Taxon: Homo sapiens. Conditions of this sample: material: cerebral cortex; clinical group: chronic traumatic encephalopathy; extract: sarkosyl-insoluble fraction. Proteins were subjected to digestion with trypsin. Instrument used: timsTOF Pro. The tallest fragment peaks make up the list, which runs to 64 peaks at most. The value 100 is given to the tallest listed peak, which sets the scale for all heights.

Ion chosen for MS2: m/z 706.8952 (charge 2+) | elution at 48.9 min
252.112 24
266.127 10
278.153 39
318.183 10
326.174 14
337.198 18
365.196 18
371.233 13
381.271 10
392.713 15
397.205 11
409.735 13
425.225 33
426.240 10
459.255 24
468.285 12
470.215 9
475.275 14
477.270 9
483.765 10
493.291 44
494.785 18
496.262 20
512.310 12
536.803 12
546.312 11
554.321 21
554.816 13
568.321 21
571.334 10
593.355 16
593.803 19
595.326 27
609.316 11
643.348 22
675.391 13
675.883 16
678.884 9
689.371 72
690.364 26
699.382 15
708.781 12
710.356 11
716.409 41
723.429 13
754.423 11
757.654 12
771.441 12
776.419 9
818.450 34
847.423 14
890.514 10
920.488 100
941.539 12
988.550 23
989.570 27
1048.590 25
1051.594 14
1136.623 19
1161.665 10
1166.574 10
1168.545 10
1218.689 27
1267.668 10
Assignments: 920.488 is y8; 493.291 is b5; 278.153 is y2; 818.450 is b8; 425.225 is y3; 1218.689 is y11; 595.326 is y5; 1048.590 is y9; 252.112 is b3; 459.255 is b9++; 988.550 is b10; 643.348 is int PLDVAF; 568.321 is b11++; 496.262 is y4; 494.785 is b10++; 337.198 is a4; 365.196 is b4; 475.275 is b5-H2O; 326.174 is int PLD; 409.735 is b8++; 710.356 is y6; 318.183 is int VAF; 1161.665 is y10
First choice: GHGLKPLDVAFMK (prob. 0.99)
Mods: none
Theoretical neutral mass: 1411.7646 Da
Precursor error: +8.0 ppm
Matched intensity: 49%
Backbone bonds with an ion: 9 of 12
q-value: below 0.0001
Protein: Septin-2 (SEPTIN2, Q15019)
Residues: 157-169
Protein's organism: Homo sapiens
Termini: one end was not made by the enzyme
Stretches of unproven order: G1-H2, P6-L7, M12-K13